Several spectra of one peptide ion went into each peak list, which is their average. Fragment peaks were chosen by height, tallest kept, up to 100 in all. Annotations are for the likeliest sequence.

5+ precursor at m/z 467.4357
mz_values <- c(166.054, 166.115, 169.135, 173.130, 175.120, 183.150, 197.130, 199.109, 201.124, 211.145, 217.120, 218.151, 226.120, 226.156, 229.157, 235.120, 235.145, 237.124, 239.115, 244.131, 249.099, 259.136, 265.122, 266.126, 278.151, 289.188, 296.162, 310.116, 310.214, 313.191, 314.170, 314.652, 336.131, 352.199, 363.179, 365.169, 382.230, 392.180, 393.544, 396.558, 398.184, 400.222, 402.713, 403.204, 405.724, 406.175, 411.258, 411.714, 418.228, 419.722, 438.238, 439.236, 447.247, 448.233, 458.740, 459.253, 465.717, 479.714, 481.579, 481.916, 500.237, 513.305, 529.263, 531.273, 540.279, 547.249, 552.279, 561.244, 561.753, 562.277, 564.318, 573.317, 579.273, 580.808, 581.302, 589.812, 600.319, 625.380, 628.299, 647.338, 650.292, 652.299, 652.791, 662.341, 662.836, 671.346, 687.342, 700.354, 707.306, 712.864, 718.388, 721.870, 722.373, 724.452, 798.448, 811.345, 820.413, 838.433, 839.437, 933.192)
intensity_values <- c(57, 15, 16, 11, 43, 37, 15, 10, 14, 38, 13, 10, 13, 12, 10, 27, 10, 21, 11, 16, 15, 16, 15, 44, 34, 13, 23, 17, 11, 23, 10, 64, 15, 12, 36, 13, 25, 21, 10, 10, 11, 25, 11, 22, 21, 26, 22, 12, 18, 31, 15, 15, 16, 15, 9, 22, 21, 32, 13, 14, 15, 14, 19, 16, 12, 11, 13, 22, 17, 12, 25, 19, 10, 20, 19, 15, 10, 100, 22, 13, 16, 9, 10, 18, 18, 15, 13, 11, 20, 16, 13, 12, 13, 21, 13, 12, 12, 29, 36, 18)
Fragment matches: 175.120 = y1 | 580.808 = y10-H2O^2 | 581.302 = y10-NH3^2 | 662.836 = y11-NH3^2 | 662.341 = y11-H2O^2 | 712.864 = y12-H2O^2 | 650.292 = b6 | 447.247 = y7^2 | 531.273 = y9-H2O^2 | 589.812 = y10^2 | 671.346 = y11^2 | 166.115 = y2^2 | 438.238 = y7-H2O^2 | 481.916 = y12^3 13C | 722.373 = y12^2 13C | 481.579 = y12^3 | 540.279 = y9^2 | 721.870 = y12^2 | 393.544 = y10^3
Call: AGSYRDQITYVADRPGHDRR [fairly high, 90%]
Theoretical neutral mass: 2332.1421 Da
Bonds covered: 8 of 19
Residues whose order the peaks leave open: A1-D6, Q7-I8, A12-D13, R14-D18

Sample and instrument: The origin of the sample is Escherichia coli. Fragmentation technique: HCD.